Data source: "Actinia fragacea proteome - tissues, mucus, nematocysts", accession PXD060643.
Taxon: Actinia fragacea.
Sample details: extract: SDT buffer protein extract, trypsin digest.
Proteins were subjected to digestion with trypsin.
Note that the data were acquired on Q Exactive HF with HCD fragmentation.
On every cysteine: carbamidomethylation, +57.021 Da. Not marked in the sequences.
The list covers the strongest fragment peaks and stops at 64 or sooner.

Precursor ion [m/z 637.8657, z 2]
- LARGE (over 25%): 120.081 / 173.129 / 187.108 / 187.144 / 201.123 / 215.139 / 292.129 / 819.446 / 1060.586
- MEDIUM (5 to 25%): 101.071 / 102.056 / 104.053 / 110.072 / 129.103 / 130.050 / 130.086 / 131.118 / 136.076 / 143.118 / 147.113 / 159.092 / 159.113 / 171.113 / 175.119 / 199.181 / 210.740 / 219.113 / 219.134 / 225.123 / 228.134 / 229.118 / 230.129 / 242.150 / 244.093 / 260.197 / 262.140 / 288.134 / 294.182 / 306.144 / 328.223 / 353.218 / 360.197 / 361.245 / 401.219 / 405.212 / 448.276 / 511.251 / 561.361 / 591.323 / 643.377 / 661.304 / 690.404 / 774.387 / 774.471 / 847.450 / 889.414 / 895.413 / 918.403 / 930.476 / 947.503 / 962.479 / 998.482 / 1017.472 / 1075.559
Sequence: TILQEELSTLK 99%
Chemical formula: C56H99N13O20
Calculated monoisotopic mass: 1273.7129 Da
Explained intensity: 44%
Protein: GRIP and coiled-coil domain-containing protein 2-like isoform X1 (LOC116303111, A0A6P8INM4)
Residues: 676-686
Neutral mass: 1273.717 Da
Residues the ladder does not order: T1-I2
Fragment annotation: 147.113 (y1), 260.197 (y2), 361.245 (y3), 448.276 (y4), 561.361 (y5), 690.404 (y6), 819.446 (y7), 947.503 (y8), 1060.586 (y9), 215.139 (b2), 328.223 (b3), 129.103 (y1-H2O), 130.086 (y1-NH3), 401.219 (y7-H2O^2), 930.476 (y8-NH3), 187.144 (a2), 101.071 (immonium Q), 102.056 (immonium E)